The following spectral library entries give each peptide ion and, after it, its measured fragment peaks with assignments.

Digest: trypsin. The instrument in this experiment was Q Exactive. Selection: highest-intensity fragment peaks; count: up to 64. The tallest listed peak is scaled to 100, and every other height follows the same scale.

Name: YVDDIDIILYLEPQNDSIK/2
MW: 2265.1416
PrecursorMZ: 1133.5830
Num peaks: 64
136.076 40 immonium Y
147.113 5 y1
201.124 9 int. SI
226.119 11 int. PQ
227.176 7 int. II
229.119 13 int. DI
231.062 6 int. DD
233.092 3
235.145 36 a2
249.160 7 int. LY-CO
263.140 18 b2
277.155 15 int. LY
303.207 5
330.130 8 int. VDD
340.161 7 int. PQN
342.203 12 int. IDI
344.146 18 int. DDI
347.229 6 y3
378.166 9 b3
390.239 7 int. ILY
392.182 7
455.190 27 int. PQND
455.287 6 int. IDII
457.228 5 int. DIDI
459.174 24 int. DDID
462.256 6 y4
493.193 22 b4
505.265 4
507.202 5
524.212 5
542.222 9 int. PQNDS
544.261 3
558.240 6
560.269 4
561.261 6
572.258 14
576.300 16 y5
578.283 5 a5
606.277 8 b5
620.272 4
627.308 4
637.291 6
655.306 4 int. PQNDSI
671.323 5
685.339 6
687.335 4 y6-NH3
703.295 3 b6-H2O
721.302 18 b6
766.369 6
783.398 4 y7-H2O
784.392 10 y7-NH3
801.413 100 y7
803.406 5
834.390 9 b7
912.447 11 y8-H2O
913.436 6 y8-NH3
930.454 20 y8
1043.544 12 y9
1044.530 7
1206.611 22 y10
1208.605 5
1319.701 10
1320.688 11
1432.766 8 y12
Est. probability: 99%